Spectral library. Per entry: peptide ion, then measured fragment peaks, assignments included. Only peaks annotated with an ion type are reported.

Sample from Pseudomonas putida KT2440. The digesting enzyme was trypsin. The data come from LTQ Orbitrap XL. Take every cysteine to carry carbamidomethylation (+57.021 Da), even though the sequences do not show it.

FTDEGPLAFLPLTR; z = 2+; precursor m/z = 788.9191
120.081|999 [immonium F] 175.119|275 [y1] 221.127|52 [a2] 486.305|351 [y4] 599.384|63 [y5] 746.454|482 [y6] 817.491|311 [y7] 1027.623|354 [y9]
1084.643|393 [y10] 1328.710|108 [y12]
Confidence: very high, 99%